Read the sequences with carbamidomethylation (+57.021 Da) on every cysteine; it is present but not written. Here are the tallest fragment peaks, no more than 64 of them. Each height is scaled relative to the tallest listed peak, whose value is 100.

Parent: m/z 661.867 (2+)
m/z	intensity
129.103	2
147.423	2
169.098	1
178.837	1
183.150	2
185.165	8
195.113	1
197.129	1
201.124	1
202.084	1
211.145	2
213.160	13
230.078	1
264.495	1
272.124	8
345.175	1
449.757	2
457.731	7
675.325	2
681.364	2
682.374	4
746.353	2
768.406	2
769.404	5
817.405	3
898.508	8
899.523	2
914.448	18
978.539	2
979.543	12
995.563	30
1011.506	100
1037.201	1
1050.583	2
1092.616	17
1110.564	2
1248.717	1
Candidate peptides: {"VIVPPAACAAPTR": "confident"}
Elemental formula: C58H99N17O16S
Monoisotopic mass: 1321.7176 Da
Explained intensity: 58%
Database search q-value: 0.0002
Species: Trichoplusia ni
Precursor neutral mass: 1321.719 Da
Order taken from the database: V1-I2, C8-R13
Explained peaks: 675.33 y6; 746.35 y7; 817.41 y8; 914.45 y9; 457.73 y9^2; 1011.51 y10; 1110.56 y11; 213.16 b2; 185.17 a2; 169.10 internal-PA; 195.11 internal-PP; 197.13 internal-VP

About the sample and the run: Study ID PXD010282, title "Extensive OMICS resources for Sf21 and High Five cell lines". Organisms in this study: Spodoptera frugiperda and Trichoplusia ni. Digest: trypsin. Processing: isotope clusters collapsed and converted to charge 1; other peaks left as measured.